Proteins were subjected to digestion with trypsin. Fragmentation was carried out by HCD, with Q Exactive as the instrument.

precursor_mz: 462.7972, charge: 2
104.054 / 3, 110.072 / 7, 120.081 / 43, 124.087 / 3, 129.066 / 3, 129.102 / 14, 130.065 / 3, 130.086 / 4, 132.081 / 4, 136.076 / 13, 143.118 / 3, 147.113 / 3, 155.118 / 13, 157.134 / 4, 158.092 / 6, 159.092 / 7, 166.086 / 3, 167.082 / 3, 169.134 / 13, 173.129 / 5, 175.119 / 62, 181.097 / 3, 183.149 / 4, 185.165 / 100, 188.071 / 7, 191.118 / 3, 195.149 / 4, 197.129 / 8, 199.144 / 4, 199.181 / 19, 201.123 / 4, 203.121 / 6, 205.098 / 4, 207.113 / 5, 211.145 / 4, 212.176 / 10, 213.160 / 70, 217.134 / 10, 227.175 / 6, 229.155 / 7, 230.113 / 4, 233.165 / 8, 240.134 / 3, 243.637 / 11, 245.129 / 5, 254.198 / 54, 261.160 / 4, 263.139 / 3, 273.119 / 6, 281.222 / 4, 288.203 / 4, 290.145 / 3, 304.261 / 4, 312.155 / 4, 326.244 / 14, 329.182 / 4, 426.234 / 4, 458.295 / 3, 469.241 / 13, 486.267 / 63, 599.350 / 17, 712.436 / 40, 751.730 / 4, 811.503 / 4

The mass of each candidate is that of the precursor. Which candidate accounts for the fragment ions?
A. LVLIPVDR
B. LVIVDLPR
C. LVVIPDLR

Option A. Ion types: b and y; matched: 9 for A, 6 for B and 5 for C.

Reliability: confident, 99%
Interpreted peaks:
- y(1), 175.119
- y(2), 290.145
- y(4), 486.267
- y(4)²⁺, 243.637
- y(5), 599.350
- y(6), 712.436
- y(7), 811.503
- b(2), 213.160
- b(3), 326.244
- y(1)-NH3, 158.092
- y(2)-NH3, 273.119
- y(4)-NH3, 469.241
- b(2)-H2O, 195.149
- a(2), 185.165
- PV-CO internal, 169.134
- IP-CO internal, 183.149
- PV internal, 197.129
- LI-CO internal, 199.181
- IP internal, 211.145
- LI internal, 227.175
- PVD internal, 312.155